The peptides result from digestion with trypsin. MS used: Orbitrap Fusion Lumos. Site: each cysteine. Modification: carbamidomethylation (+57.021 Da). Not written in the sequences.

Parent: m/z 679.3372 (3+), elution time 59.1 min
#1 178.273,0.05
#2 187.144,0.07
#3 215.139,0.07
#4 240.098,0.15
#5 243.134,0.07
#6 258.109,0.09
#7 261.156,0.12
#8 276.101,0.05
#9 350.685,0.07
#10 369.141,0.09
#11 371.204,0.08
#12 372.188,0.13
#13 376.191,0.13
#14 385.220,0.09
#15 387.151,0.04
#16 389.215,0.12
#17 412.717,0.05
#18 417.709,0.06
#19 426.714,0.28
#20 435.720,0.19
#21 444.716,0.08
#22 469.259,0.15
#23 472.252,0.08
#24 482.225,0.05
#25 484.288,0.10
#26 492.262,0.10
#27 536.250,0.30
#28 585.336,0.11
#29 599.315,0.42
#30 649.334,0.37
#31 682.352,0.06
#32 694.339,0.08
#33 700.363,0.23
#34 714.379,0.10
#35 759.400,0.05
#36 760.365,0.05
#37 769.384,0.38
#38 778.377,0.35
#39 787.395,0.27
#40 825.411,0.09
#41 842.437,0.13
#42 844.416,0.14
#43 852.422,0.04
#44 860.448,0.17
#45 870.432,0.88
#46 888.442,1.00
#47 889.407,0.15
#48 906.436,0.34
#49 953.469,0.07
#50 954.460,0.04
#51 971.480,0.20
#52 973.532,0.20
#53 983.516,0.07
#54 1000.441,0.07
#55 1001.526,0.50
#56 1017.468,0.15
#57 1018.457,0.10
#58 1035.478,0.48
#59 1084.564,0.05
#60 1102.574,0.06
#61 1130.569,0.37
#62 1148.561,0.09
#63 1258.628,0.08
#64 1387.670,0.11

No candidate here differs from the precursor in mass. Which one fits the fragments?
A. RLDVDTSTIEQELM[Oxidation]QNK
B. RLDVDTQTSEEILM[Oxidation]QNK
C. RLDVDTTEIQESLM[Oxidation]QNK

The answer is A.

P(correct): 99%
Peak identities:
187.144 internal TI-CO
215.139 internal TI
240.098 internal EQ-H2O
243.134 internal IE
258.109 internal EQ
261.156 y2
276.101 internal M[Oxidation]Q
350.685 b6++
369.141 internal EQE-H2O
371.204 y3-H2O
372.188 y3-NH3
385.220 b3
387.151 internal EQE
389.215 y3
435.720 b8-H2O++
472.252 y4-CH4SO
484.288 b4
492.262 b9-H2O++
536.250 y4
585.336 y5-CH4SO
599.315 b5
649.334 y5
682.352 b6-H2O
694.339 b12++
700.363 b6
714.379 y6-CH4SO
759.400 a7
760.365 y6-H2O
769.384 b7-H2O
778.377 y6
787.395 b7
842.437 y7-CH4SO
860.448 a8
870.432 b8-H2O
888.442 b8
889.407 y7-NH3
906.436 y7
971.480 y8-CH4SO
973.532 a9
983.516 b9-H2O
1001.526 b9
1017.468 y8-H2O
1018.457 y8-NH3
1035.478 y8
1084.564 y9-CH4SO
1102.574 a10
1130.569 b10
1148.561 y9
1258.628 b11
1387.670 b12